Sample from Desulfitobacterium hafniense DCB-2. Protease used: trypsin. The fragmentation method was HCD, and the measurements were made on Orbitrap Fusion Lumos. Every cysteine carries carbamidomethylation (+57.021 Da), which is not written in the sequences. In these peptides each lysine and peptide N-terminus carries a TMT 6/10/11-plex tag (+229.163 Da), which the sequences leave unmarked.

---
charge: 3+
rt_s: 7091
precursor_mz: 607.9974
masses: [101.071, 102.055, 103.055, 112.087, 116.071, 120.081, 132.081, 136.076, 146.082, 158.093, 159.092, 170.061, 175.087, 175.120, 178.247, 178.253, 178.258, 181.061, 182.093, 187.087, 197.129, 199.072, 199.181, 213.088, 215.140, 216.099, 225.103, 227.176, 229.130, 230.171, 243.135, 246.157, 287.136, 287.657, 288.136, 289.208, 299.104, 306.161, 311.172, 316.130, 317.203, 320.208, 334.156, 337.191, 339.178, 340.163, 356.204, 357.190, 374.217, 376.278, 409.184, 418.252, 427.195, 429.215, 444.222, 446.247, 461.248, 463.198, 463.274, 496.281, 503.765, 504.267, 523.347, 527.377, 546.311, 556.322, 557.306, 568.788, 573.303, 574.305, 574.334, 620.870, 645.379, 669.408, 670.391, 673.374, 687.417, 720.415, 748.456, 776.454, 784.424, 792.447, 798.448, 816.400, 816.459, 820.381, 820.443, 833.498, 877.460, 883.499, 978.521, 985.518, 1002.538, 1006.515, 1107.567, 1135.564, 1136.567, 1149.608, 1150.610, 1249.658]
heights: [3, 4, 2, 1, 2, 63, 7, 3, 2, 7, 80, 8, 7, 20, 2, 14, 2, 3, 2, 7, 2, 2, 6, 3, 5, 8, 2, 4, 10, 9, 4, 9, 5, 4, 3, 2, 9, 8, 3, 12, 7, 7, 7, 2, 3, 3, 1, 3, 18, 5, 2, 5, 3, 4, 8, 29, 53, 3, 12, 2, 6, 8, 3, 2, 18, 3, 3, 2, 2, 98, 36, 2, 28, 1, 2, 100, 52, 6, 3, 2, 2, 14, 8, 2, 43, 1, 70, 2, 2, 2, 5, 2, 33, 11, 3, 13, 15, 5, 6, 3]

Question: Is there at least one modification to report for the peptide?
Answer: No modification to report.

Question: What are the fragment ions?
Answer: 673.374 = b4; 574.305 = b3; 159.092 = immonium W; 820.443 = b5; 120.081 = immonium F; 461.248 = y4; 687.417 = y6; 816.459 = y7; 574.334 = y5; 1002.538 = y8; 446.247 = b2; 645.379 = a4; 175.120 = y1; 374.217 = y3; 546.311 = a3; 1136.567 = b7 M+1; 792.447 = a5; 1135.564 = b7; 316.130 = internal-WE; 1006.515 = b6; 229.130 = y2-NH3; 230.171 = whole tag; 246.157 = y2; 444.222 = y4-NH3; 216.099 = internal-SQ; 798.448 = y7-H2O; 306.161 = internal-FW-CO; 317.203 = b1; 334.156 = internal-FW; 158.093 = y1-NH3; 1150.610 = y9 M+1; 199.181 = internal-LI-CO; 1149.608 = y9; 287.136 = internal-SQA; 215.140 = internal-EL-CO; 418.252 = a2; 243.135 = internal-EL; 102.055 = immonium E; 429.215 = internal-WEL; 227.176 = internal-LI; 357.190 = y3-NH3; 463.198 = internal-FWE; 101.071 = immonium Q; 556.322 = y5-H2O; 557.306 = y5-NH3; 288.136 = internal-WE-CO; 1107.567 = a7; 670.391 = y6-NH3; 985.518 = y8-NH3; 289.208 = a1; 669.408 = y6-H2O; 356.204 = y3-H2O; 112.087 = immonium R-NH3

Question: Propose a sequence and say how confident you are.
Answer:
1. SEQVFWELISQAR (0.99)